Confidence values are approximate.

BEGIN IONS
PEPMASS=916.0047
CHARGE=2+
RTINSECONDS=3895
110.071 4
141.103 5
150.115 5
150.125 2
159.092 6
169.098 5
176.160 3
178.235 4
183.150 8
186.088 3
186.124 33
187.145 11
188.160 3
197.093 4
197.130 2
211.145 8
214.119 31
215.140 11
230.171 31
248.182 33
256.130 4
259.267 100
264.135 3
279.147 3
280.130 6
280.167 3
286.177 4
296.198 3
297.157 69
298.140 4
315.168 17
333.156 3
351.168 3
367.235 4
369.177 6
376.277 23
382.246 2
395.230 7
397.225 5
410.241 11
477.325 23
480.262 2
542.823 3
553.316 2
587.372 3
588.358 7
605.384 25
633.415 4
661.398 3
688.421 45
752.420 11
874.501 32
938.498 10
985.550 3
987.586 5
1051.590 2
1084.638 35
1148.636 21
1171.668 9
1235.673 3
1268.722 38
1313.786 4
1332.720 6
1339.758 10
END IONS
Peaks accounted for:
y1	376.28
y2	477.33
y3	605.38
y4	752.42
y5	938.50
y6	1051.59
y7	1148.64
y8	1235.67
y9	1332.72
b2	214.12
b3	315.17
y3-H2O	587.37
y3-NH3	588.36
y4-CH4SO	688.42
y5-CH4SO	874.50
y6-CH4SO	987.59
y7-CH4SO	1084.64
y8-CH4SO	1171.67
y9-CH4SO	1268.72
y10-CH4SO	1339.76
b2-NH3	197.09
b3-H2O	297.16
b3-NH3	298.14
b4-H2O	410.24
a2	186.12
internal APS	256.13
internal TIA	286.18
internal PSPL	395.23
internal PLW	397.23
immonium W	159.09
whole tag	230.17
Best hit: NVTIAPSPLWM[Oxidation]QTK[TMT6plex] [confident]
Mods: oxidation on M11 and a TMT 6/10/11-plex tag on K14
Explained intensity: 67%
Bonds covered: 11 of 13
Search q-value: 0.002

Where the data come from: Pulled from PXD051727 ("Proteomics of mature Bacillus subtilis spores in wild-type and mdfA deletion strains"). The sample derives from Bacillus subtilis PY79. The sample: strain: PY79; material: mature spores; extract: high pH reversed-phase peptide fraction; fraction: 6. Proteins were proteolysed with trypsin. Spectra from Orbitrap Fusion.